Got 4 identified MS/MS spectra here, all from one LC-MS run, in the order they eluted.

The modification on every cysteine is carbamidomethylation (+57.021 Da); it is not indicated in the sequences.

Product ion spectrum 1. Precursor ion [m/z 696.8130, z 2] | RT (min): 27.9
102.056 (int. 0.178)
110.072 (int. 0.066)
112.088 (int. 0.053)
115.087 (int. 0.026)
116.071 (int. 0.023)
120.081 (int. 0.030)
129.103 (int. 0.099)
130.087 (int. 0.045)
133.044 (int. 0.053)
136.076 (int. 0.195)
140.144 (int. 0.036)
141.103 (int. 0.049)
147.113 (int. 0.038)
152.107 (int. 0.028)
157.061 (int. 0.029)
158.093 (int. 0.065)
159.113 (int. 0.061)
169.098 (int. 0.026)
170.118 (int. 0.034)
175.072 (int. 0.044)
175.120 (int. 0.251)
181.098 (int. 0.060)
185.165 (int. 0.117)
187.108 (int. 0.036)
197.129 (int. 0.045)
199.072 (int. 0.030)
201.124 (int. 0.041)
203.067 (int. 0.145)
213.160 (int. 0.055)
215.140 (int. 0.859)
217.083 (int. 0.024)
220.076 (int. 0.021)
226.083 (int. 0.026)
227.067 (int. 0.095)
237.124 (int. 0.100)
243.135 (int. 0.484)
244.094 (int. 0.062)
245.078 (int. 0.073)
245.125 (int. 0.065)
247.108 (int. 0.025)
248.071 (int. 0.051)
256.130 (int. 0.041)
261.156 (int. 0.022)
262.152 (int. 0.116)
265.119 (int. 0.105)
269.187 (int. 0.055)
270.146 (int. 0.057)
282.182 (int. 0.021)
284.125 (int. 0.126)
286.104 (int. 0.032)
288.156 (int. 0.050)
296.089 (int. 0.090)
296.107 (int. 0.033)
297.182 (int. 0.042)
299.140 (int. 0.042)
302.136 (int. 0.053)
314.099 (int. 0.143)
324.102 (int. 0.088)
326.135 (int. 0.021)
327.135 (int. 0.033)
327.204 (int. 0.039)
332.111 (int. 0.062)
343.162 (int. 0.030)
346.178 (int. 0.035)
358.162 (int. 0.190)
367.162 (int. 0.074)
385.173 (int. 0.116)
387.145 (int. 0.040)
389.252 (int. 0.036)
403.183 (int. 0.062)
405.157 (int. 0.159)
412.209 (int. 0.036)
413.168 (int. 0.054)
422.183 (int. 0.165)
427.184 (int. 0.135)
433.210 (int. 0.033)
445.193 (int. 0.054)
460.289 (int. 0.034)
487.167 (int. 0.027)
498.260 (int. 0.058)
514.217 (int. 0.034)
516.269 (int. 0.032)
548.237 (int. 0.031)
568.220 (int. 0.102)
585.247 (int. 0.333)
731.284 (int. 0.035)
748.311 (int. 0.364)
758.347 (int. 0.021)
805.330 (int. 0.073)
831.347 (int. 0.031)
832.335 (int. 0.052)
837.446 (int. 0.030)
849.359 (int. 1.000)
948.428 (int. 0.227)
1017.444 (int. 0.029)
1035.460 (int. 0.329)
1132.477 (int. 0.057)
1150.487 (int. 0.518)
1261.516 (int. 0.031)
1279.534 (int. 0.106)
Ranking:
1) LEDSVTYYCSR: 0.99
Marked peaks: 102.056 [imm E] | 112.088 [imm R-NH3] | 133.044 [imm C(cam)] | 136.076 [imm Y] | 158.093 [y1-NH3] | 159.113 [internal SV-CO] | 169.098 [internal SV-H2O] | 175.072 [internal DS-CO] | 175.120 [y1] | 187.108 [internal SV] | 201.124 [internal VT] | 203.067 [internal DS] | 215.140 [a2] | 217.083 [internal ED-CO] | 220.076 [internal CS-CO] | 227.067 [internal ED-H2O] | 237.124 [internal TY-CO] | 243.135 [b2] | 245.078 [internal ED] | 245.125 [y2-NH3] | 247.108 [internal TY-H2O] | 248.071 [internal CS] | 262.152 [y2] | 265.119 [internal TY] | 270.146 [internal SVT-H2O] | 284.125 [internal DSV-H2O] | 288.156 [internal SVT] | 296.107 [internal YC-CO] | 299.140 [internal YY-CO] | 302.136 [internal DSV] | 314.099 [internal EDS-H2O] | 324.102 [internal YC] | 327.135 [internal YY] | 332.111 [internal EDS] | 358.162 [b3] | 403.183 [internal DSVT] | 405.157 [y3-NH3] | 422.183 [y3] | 427.184 [b4-H2O] | 445.193 [b4] | 487.167 [internal YYC] | 568.220 [y4-NH3] | 585.247 [y4] | 731.284 [y5-NH3] | 748.311 [y5] | 831.347 [y6-H2O] | 832.335 [y6-NH3] | 849.359 [y6] | 948.428 [y7] | 1017.444 [y8-H2O] | 1035.460 [y8] | 1132.477 [y9-H2O] | 1150.487 [y9] | 1261.516 [y10-H2O] | 1279.534 [y10]

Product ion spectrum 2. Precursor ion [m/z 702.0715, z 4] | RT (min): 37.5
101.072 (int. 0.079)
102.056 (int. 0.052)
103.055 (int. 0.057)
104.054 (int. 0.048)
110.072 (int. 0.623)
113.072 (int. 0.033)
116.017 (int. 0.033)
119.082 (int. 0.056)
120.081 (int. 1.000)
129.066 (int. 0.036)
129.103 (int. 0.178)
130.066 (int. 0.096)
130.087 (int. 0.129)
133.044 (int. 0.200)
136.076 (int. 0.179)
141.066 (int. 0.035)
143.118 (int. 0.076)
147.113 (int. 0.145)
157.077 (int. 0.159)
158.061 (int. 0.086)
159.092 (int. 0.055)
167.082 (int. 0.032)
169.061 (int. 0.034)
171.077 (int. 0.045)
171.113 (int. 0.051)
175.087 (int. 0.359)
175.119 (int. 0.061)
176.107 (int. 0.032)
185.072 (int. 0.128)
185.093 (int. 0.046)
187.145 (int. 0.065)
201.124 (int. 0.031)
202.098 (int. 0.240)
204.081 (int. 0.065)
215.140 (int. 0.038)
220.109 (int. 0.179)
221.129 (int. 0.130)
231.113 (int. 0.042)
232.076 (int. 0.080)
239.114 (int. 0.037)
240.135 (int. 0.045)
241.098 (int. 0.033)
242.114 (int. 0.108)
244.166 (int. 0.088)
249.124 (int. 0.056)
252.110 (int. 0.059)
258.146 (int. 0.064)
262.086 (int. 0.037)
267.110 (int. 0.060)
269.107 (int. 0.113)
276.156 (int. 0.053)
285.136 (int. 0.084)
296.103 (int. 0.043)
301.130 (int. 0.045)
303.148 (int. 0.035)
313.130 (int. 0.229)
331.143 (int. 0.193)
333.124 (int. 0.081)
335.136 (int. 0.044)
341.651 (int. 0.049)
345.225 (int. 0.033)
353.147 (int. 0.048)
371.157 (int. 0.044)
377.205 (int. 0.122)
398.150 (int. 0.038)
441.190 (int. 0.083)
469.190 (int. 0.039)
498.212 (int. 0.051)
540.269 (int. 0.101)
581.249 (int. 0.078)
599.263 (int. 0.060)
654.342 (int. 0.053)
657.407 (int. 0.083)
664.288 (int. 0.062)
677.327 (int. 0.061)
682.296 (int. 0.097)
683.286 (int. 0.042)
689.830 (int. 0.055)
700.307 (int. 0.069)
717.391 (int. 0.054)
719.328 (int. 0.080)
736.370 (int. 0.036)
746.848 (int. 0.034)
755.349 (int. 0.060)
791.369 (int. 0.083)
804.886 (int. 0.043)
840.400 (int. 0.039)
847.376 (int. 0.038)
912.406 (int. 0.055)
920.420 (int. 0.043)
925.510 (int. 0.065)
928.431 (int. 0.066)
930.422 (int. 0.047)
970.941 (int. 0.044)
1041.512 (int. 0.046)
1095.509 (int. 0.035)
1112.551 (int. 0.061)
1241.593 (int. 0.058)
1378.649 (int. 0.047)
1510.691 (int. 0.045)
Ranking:
1) W[Oxidation]QQGTTFTCAVMHEALHNHYTEK: 0.99
Marked peaks: 101.072 [imm Q] | 102.056 [imm E] | 104.054 [imm M] | 110.072 [imm H] | 120.081 [imm F] | 129.103 [y1-H2O] | 130.087 [y1-NH3] | 133.044 [imm C(cam)] | 136.076 [imm Y] | 143.118 [internal AV-CO] | 147.113 [y1] | 159.092 [imm W] | 171.113 [internal AV] | 175.087 [a1] | 204.081 [internal CA-CO] | 221.129 [internal TF-CO] | 231.113 [internal TF-H2O] | 232.076 [internal CA] | 239.114 [internal HE-CO] | 249.124 [internal TF] | 252.110 [internal HN] | 258.146 [y2-H2O] | 262.086 [internal TC] | 267.110 [internal HE] | 269.107 [internal MH] | 276.156 [y2] | 301.130 [internal HY] | 303.148 [a2] | 313.130 [b2-H2O] | 331.143 [b2] | 333.124 [internal TCA] | 377.205 [y3] | 398.150 [internal MHE] | 441.190 [b3-H2O] | 469.190 [internal MHEA] | 498.212 [b4-H2O] | 540.269 [y4] | 599.263 [b5-H2O] | 677.327 [y5] | 689.830 [y11^2+] | 700.307 [b6-H2O] | 755.349 [y12^2+] | 791.369 [y6] | 804.886 [y13^2+] | 840.400 [y14^2+] | 847.376 [b7-H2O] | 920.420 [y15^2+] | 928.431 [y7] | 930.422 [b16-H2O^2+] | 970.941 [y16^2+] | 1041.512 [y8] | 1112.551 [y9] | 1241.593 [y10] | 1378.649 [y11]

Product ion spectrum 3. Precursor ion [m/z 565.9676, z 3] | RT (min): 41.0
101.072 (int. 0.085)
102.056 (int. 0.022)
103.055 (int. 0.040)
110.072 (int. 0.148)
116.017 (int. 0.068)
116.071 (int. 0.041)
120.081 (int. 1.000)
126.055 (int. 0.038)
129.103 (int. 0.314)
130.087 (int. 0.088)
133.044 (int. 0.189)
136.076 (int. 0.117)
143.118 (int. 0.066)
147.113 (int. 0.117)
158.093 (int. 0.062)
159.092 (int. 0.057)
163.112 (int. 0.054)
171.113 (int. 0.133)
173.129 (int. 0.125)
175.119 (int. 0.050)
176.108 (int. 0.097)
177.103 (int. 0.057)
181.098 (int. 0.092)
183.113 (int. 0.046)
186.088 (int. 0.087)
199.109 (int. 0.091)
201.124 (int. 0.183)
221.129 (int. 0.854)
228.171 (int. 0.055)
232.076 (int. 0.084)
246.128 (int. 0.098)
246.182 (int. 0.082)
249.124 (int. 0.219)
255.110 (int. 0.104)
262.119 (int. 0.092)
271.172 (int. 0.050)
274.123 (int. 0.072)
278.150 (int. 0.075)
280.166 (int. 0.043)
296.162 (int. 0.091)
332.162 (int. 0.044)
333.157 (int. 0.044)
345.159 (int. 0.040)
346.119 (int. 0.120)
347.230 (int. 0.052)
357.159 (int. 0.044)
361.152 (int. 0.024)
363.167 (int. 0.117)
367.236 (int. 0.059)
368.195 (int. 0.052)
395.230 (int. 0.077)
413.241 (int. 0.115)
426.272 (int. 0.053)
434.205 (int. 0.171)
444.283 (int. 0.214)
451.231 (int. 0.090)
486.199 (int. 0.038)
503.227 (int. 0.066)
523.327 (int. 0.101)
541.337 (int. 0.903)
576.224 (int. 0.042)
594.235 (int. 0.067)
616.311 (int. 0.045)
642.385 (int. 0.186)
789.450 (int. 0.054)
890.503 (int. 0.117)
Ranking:
1) TFNACIVTFTPPTVK: 0.99
Marked peaks: 120.081 [imm F] | 129.103 [y1-H2O] | 130.087 [y1-NH3] | 133.044 [imm C(cam)] | 147.113 [y1] | 158.093 [internal NA-CO] | 171.113 [internal TP-CO] | 173.129 [internal VT-CO] | 181.098 [internal TP-H2O] | 183.113 [internal VT-H2O] | 186.088 [internal NA] | 199.109 [internal TP] | 201.124 [internal VT] | 221.129 [a2] | 228.171 [y2-H2O] | 232.076 [internal AC] | 246.128 [internal CI-CO] | 246.182 [y2] | 249.124 [b2] | 262.119 [internal FN] | 271.172 [y5^2+] | 274.123 [internal CI] | 278.150 [internal TPP-H2O] | 296.162 [internal TPP] | 333.157 [internal FNA] | 345.159 [b3-H2O] | 346.119 [internal NAC] | 347.230 [y3] | 363.167 [b3] | 395.230 [y7^2+] | 426.272 [y4-H2O] | 434.205 [b4] | 444.283 [y4] | 523.327 [y5-H2O] | 541.337 [y5] | 576.224 [b5-H2O] | 594.235 [b5] | 642.385 [y6] | 789.450 [y7] | 890.503 [y8]

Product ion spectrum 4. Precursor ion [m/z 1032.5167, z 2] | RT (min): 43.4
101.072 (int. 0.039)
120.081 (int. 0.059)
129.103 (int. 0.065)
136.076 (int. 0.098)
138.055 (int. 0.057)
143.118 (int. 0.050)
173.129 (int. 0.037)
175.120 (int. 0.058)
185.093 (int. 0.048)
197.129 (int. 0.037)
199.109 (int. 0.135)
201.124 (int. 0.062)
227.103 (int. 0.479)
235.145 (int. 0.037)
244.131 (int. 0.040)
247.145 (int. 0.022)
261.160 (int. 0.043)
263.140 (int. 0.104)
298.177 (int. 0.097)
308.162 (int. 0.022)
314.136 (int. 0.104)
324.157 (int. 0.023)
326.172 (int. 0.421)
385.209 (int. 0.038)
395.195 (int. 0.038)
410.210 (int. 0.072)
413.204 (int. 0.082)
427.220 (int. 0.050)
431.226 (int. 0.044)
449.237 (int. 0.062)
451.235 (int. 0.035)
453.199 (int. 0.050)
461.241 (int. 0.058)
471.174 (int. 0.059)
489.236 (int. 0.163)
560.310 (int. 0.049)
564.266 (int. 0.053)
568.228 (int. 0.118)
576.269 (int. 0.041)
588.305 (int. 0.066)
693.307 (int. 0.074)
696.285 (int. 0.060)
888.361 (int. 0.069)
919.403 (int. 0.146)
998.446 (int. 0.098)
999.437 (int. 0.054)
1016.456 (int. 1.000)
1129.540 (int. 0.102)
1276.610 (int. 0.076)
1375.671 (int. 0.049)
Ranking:
1) LSPEVYVFLPPEEDQSSK: 0.99
Marked peaks: 101.072 [imm Q] | 120.081 [imm F] | 129.103 [y1-H2O] | 136.076 [imm Y] | 173.129 [a2] | 185.093 [internal SP] | 199.109 [internal PE-CO] | 201.124 [b2] | 227.103 [internal PE] | 235.145 [internal VY-CO] | 247.145 [internal VF] | 261.160 [internal FL] | 263.140 [internal VY] | 298.177 [b3] | 308.162 [internal PEV-H2O] | 314.136 [internal SPE] | 324.157 [internal PPE] | 326.172 [internal PEV] | 410.210 [internal YVF] | 413.204 [internal SPEV] | 427.220 [b4] | 431.226 [y4-H2O] | 449.237 [y4] | 453.199 [internal PPEE] | 471.174 [internal PEED] | 489.236 [internal PEVY] | 564.266 [y5] | 568.228 [internal PPEED] | 588.305 [internal PEVYV] | 693.307 [y6] | 696.285 [internal PPEEDQ] | 919.403 [y8] | 998.446 [y9-H2O] | 999.437 [y9-NH3] | 1016.456 [y9] | 1129.540 [y10] | 1276.610 [y11] | 1375.671 [y12]

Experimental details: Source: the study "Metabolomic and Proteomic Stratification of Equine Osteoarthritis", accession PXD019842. Species sampled: Equus caballus. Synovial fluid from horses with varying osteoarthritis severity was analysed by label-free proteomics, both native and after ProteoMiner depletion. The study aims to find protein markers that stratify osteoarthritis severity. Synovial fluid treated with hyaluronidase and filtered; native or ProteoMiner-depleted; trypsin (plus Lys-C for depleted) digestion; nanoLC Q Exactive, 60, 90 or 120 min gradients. The sample: material: synovial fluid; extract: native (no depletion). Proteins were digested with trypsin. The instrument used was Q Exactive.